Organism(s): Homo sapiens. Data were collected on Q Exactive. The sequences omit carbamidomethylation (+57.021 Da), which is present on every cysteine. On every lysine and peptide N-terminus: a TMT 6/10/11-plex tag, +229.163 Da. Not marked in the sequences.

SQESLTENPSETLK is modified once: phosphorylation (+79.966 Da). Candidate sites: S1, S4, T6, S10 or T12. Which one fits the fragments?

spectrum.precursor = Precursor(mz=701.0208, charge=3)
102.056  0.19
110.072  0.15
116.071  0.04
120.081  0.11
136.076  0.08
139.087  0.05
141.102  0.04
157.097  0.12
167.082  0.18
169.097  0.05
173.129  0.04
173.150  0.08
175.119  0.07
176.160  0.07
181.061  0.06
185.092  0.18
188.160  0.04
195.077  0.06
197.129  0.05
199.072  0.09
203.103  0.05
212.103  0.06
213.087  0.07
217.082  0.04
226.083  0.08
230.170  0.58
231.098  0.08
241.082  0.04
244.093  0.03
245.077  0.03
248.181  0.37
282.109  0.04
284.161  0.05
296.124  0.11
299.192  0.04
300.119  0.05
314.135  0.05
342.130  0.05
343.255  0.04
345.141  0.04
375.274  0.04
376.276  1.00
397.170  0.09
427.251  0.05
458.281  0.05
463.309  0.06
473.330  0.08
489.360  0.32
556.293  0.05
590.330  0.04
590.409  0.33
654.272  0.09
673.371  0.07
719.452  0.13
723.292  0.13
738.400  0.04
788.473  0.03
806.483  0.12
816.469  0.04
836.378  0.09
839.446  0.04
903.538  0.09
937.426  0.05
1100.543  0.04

Result: site S1, S(ph)QESLTENPSETLK. When tested against b1 at 397.170 and b3 at 654.272, the placement at S1 holds and the placement at S4 does not. The modification must be on S1, not on T6, to fit b1 at 397.170 and b3 at 654.272. Ion evidence (b3 at 654.272, y5 at 806.483 and y6 at 903.538) fits S1, not S10.

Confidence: 99%
Annotated peaks:
102.056  immonium E
230.170  tag ion
296.124  int PSE-H2O
314.135  int PSE
345.141  int QES
376.276  y1
397.170  b1
427.251  b2-H3PO4
489.360  y2
556.293  b3-H3PO4
590.409  y3
654.272  b3
719.452  y4
723.292  b4-H2O
788.473  y5-H2O
806.483  y5
836.378  b5-H2O
903.538  y6
937.426  b6-H2O
1100.543  b8-H3PO4